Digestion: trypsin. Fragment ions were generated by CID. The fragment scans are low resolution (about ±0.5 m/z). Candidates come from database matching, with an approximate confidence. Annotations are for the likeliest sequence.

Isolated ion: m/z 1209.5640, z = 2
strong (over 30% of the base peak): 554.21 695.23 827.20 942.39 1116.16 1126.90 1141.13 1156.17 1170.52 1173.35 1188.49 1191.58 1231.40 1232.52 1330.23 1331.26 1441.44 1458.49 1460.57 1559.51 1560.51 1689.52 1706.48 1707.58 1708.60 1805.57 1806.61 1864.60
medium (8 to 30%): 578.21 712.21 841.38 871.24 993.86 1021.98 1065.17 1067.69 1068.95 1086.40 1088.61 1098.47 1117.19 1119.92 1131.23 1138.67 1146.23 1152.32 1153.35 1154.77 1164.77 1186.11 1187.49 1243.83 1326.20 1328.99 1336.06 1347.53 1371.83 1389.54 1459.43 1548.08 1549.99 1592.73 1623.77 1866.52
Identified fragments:
554.21  y4
695.23  b7-NH3
712.21  b7
827.20  y7
841.38  b8-H2O
942.39  y8 or b9-H2O
1086.40  y20-H2O^2
1088.61  b10
1116.16  y10
1117.19  y10 iso1
1152.32  y21^2
1187.49  b11
1231.40  y11
1232.52  y11 iso1
1330.23  y12
1331.26  y12 iso1
1389.54  b13
1458.49  y13
1459.43  y13 iso1
1559.51  y14
1560.51  y14 iso1
1706.48  y15
1707.58  y15 iso1
1805.57  y16
1806.61  y16 iso1
1864.60  b18
Call: NNVATLVFTQVDSSDSGEYICR
Confidence: near certain, 99%
Mods: none | Formula: C102H160N28O38S | Residues the ladder does not order: N2-L6, S14-D15, S16-E18, Y19-R22